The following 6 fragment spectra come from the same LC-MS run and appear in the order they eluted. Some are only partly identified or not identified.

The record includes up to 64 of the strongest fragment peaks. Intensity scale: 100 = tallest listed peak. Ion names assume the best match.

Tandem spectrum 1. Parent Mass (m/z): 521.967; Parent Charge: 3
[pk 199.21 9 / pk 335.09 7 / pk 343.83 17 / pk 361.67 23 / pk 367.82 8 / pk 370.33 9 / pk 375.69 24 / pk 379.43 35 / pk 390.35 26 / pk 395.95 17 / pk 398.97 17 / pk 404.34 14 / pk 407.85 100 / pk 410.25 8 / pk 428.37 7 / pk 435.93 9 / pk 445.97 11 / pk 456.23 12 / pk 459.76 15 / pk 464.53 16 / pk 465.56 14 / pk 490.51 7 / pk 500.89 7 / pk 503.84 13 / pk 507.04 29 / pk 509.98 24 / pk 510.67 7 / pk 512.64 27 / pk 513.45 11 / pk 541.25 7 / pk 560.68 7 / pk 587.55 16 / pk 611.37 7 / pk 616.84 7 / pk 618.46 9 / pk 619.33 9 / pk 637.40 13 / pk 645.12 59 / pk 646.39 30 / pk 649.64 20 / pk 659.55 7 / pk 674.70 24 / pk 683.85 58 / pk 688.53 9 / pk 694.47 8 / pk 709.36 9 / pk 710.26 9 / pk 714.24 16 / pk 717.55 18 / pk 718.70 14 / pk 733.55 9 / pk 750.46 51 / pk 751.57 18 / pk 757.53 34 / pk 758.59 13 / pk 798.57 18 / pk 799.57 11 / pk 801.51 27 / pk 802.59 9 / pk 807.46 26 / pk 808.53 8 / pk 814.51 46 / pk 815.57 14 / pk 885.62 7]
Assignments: 646.39 y5, 717.55 y6 +A, 814.51 y7 +P, 407.85 y7^2, 464.53 y8^2 +L, 649.64 y11^2 +KLE, 714.24 y12^2 +E, 637.40 b5, 750.46 b6 +L, 375.69 b6^2, 459.76 b8^2 +PA, 560.68 b10^2 +SN, 616.84 b11^2 +I, 709.36 b12^2 +K(cam), 428.37 y3-NH3, 751.57 b6+i, 815.57 y7+i
Peptide call: HEKLELPASNIK(cam)K
How sure: leaning

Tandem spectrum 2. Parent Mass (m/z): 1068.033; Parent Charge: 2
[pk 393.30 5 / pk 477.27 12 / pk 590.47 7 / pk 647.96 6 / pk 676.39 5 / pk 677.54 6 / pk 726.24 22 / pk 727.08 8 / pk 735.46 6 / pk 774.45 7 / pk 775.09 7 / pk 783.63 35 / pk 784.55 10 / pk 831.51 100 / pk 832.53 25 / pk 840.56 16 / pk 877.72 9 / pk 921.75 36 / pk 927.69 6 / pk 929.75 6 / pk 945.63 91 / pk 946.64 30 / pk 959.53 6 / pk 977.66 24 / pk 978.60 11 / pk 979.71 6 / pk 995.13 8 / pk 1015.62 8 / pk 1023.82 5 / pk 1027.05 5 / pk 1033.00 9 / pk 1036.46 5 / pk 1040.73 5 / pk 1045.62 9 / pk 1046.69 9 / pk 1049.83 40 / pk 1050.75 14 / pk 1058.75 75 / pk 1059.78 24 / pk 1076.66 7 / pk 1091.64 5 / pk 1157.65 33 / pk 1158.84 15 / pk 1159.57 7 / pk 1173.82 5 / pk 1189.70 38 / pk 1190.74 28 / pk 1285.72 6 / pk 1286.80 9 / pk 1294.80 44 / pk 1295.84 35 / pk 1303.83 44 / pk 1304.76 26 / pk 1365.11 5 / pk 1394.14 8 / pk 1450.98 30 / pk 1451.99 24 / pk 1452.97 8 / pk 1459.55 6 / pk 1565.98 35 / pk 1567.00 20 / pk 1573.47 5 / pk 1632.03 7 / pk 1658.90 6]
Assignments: 477.27 y4, 590.47 y5 +I, 677.54 y6 +S, 831.51 y8 +PG, 945.63 y9 +N, 1157.65 y11 +VI, 1294.80 y12 +H, 647.96 y12^2, 1450.98 y14 +GV, 726.24 y14^2, 1565.98 y15 +N(deam), 783.63 y15^2, 921.75 y17^2 +YI, 840.56 b7, 977.66 b8 +H, 1076.66 b9 +V, 1189.70 b10 +I, 1303.83 b11 +N, 927.69 y9-H2O, 1040.73 y10-H2O, 959.53 b8-H2O, 1285.72 b11-H2O, 1286.80 b11-NH3, 832.53 y8+i, 946.64 y9+i, 978.60 b8+i, 1158.84 y11+i, 1190.74 b10+i, 1295.84 y12+i, 1304.76 b11+i, 1451.99 y14+i, 1567.00 y15+i
Peptide call: YEYIN(deam)GVHVINPGSISQSR via the M+1 peak
How sure: fairly confident
Modifications: deamidation on N5 | From protein: Phosphoesterase (NWMN_1065, A0A0H3K885)

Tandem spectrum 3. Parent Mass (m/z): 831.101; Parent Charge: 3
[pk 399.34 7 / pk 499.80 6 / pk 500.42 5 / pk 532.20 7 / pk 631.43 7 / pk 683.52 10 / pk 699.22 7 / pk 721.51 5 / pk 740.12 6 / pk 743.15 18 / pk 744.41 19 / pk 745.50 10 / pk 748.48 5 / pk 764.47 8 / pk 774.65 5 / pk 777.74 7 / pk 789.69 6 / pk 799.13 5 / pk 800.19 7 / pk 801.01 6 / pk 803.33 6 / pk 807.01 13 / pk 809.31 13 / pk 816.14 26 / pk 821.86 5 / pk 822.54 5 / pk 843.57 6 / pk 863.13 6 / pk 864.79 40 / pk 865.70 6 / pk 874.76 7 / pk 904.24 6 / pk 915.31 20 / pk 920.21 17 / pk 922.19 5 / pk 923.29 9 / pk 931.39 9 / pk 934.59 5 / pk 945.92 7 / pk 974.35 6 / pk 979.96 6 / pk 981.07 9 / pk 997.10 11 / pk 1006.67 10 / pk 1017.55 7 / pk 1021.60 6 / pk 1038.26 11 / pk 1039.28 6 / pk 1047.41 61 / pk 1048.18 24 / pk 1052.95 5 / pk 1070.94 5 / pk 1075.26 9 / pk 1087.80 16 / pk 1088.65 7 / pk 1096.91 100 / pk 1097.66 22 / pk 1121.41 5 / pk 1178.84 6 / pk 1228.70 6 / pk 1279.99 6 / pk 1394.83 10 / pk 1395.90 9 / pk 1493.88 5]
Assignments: 631.43 y6, 744.41 y7 +I, 843.57 y8 +V, 1006.67 y9 +Y, 1178.84 y11 +GD, 1394.83 y13 +DT, 1493.88 y14 +V, 864.79 y16^2 +PH, 915.31 y17^2 +T, 1047.41 y19^2 +TY, 1096.91 y20^2 +V, 399.34 b3 +(cam)-NKV, 500.42 b4 +T, 764.47 b6 +YT, 499.80 b8^2 +PH, 931.39 b16^2, 807.01 y15-H2O^2, 1038.26 y19-H2O^2, 1087.80 y20-H2O^2, 816.14 y15^2 or b14-H2O^2, 745.50 y7+i, 1395.90 y13+i
Peptide call: (cam)-NKVTYTPHVDTGDYVIVINASK
How sure: tentative
Competing matches: NK(cam)VTYTPHVDTGDYVIVINASK [doubtful]
The peaks do not settle the modification site.

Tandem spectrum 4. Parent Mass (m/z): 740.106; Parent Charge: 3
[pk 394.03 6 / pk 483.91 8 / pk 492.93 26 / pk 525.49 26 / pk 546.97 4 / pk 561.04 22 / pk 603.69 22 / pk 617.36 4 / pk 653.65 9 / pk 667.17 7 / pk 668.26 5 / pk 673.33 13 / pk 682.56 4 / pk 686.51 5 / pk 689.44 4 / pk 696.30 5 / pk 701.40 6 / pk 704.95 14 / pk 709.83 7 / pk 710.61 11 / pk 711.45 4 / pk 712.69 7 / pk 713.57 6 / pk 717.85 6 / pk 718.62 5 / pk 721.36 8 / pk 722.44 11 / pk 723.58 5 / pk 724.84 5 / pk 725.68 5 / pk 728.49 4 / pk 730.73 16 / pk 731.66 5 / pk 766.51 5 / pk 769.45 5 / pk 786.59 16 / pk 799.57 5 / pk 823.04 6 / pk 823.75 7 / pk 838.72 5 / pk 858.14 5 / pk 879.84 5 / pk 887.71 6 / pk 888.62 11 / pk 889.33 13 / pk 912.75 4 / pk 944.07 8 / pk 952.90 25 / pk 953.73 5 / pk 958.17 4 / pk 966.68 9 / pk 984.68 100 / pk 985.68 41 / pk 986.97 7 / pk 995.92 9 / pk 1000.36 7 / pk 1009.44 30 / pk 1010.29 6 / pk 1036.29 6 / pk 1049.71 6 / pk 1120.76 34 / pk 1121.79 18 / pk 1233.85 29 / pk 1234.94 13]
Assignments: 689.44 y6, 786.59 y7 +P, 887.71 y8 +T, 984.68 y9 +P, 492.93 y9^2, 653.65 y12^2 +HAI, 766.51 y14^2 +LL, 823.04 y15^2 +L, 888.62 y16^2 +M, 952.90 y17^2 +Q, 1009.44 y18^2 +L, 673.33 y18^3, 686.51 b6, 799.57 b7 +L, 912.75 b8 +L, 1049.71 b9 +H, 525.49 b9^2, 1120.76 b10 +A, 561.04 b10^2, 1233.85 b11 +I, 1036.29 b19^2, 966.68 y9-H2O, 985.68 y9+i, 1121.79 b10+i, 1234.94 b11+i
Peptide call: SLLQMLLLHAIPTPVISDKK via the M+1 peak
How sure: confident
Modifications: none | From protein: Uncharacterized protein (NWMN_0622, A0A0H3K7E8)

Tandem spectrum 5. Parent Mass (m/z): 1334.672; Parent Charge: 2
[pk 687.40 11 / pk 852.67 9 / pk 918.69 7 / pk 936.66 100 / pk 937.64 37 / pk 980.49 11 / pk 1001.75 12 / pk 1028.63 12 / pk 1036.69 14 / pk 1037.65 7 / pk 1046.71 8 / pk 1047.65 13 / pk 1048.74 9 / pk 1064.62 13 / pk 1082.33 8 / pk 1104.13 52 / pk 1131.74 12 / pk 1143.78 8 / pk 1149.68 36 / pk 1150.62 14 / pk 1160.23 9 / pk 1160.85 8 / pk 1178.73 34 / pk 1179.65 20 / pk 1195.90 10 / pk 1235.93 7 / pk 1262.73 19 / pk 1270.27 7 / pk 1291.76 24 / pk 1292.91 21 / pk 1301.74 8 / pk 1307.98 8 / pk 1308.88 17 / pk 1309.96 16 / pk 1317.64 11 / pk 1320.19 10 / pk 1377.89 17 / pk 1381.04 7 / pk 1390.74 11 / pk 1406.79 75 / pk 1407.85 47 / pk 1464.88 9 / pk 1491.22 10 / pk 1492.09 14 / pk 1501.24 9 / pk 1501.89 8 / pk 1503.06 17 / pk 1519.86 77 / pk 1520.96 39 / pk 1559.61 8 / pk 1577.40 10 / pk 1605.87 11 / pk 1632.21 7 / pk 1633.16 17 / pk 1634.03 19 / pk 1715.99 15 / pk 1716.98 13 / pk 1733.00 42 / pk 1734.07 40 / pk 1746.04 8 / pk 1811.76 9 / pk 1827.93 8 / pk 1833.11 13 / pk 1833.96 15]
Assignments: 936.66 y8, 1064.62 y9 +Q, 1178.73 y10 +N, 1291.76 y11 +L, 1406.79 y12 +D, 1519.86 y13 +L, 1633.16 y14 +I, 1746.04 y15 +L, 1833.11 y16 +S, 1160.23 y20^2, 1036.69 b8, 1149.68 b9 +I, 1262.73 b10 +L, 1377.89 b11 +D, 1733.00 b14 +LNQ, 918.69 y8-H2O, 1047.65 y9-NH3, 1501.89 y13-H2O, 1131.74 b9-H2O, 1715.99 b14-NH3, 937.64 y8+i, 1037.65 b8+i, 1048.74 y9-NH3+i, 1150.62 b9+i, 1179.65 y10+i, 1292.91 y11+i, 1407.85 y12+i, 1520.96 y13+i, 1634.03 y14+i, 1716.98 b14-NH3+i, 1734.07 b14+i, 1833.96 y16+i
Peptide call: (cam)-EYLPFESLILDLNQPFDVTETK
How sure: doubtful

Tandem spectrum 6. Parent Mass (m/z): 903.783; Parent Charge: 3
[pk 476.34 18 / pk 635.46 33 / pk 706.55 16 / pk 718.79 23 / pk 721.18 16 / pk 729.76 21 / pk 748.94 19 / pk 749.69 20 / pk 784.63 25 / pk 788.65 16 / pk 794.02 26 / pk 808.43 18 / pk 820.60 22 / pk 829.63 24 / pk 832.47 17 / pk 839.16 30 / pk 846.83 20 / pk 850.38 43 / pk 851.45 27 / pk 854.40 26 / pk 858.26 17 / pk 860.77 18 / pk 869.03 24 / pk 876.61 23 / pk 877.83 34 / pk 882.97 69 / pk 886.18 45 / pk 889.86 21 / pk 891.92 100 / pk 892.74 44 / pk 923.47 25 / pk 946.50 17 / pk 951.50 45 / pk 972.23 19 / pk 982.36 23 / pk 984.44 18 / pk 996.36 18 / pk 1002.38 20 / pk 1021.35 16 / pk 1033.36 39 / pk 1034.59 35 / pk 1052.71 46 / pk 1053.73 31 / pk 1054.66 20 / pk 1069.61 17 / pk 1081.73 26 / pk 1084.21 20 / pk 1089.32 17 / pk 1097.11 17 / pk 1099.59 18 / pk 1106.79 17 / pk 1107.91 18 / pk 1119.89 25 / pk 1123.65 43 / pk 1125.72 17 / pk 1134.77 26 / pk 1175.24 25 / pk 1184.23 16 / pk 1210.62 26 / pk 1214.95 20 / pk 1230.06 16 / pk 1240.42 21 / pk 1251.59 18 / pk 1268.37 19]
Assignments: 476.34 y4, 850.38 y7 +TSW, 951.50 y8 +T, 1052.71 y9 +T, 1123.65 y10 +A, 1251.59 y11 +Q, 877.83 y16^2, 1002.38 y18^2 +TF, 706.55 b7, 729.76 b14^2, 832.47 y7-H2O, 635.46 b12-H2O^2, 851.45 y7+i, 1053.73 y9+i
Peptide call: SKGGNYVTFGEFGLQATTTSWITSR via the M+1 peak
How sure: tentative
Competing matches: SKGGN(deam)YVTFGEFGLQATTTSWITSR [doubtful]
Deamidation and a 13C precursor both add about 1 Da.

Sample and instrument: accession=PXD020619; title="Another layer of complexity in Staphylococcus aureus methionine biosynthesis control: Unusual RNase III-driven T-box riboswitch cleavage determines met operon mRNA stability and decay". Sample organism: Staphylococcus aureus subsp. aureus str. Newman. Digestion was done with trypsin. Fragmentation | CID. Fragment m/z values are accurate only to about 0.5.